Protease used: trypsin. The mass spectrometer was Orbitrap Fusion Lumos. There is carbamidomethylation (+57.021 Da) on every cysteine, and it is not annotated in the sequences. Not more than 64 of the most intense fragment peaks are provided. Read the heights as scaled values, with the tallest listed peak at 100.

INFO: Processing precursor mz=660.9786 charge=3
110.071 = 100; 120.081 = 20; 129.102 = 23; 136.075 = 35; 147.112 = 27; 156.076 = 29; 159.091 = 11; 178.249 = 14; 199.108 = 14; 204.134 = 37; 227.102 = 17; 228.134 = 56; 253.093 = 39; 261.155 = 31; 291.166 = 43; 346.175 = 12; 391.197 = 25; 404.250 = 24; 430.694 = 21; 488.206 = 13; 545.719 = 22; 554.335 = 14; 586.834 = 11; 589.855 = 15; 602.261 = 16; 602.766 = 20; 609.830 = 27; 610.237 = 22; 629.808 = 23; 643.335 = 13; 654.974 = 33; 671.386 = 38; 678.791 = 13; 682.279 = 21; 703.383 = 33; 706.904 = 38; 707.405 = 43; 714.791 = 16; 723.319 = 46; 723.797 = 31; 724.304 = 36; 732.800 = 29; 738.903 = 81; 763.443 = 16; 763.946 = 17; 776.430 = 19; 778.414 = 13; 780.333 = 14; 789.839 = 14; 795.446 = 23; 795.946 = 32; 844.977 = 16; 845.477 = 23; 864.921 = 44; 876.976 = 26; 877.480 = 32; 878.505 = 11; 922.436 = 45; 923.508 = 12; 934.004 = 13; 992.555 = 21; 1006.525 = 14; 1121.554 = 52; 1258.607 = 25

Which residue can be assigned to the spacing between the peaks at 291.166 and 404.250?
The gap comes to 113.084. The residue that fits is leucine or isoleucine (L/I), residue mass 113.084.

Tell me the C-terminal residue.
K (lysine).

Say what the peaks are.
imm H: 110.07
y10: 1121.55
b7: 723.32
y17 2+: 922.44
y16 2+: 864.92
y3: 291.17
b2: 253.09
y2: 204.13
b13-H2O 2+ 13C: 724.30
precursor-H2O 3+: 654.97
b13-H2O 2+: 723.80
b13 2+: 732.80
y1: 147.11
y11: 1258.61
y4: 404.25
y11 2+: 629.81
y1-H2O: 129.10
b10 2+: 545.72
b6: 610.24
b12 2+: 682.28
b8 2+: 430.69
b11 2+ 13C: 602.77
b11 2+: 602.26
b14-H2O 2+: 780.33
y9: 1006.53
y7: 778.41
b9 2+: 488.21
imm W: 159.09

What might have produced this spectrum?
HN[Deamidated]GGGWLHDDLCTLLSGK (confidence 99%)

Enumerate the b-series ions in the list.
b2, b6, b7, b8, b9, b10, b11, b12 and b13.

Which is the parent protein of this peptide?
Tricorn protease homolog (CUB97_03705, A0A2M8M8C2), residues 922 to 939; number of other genes with the same peptide: 13.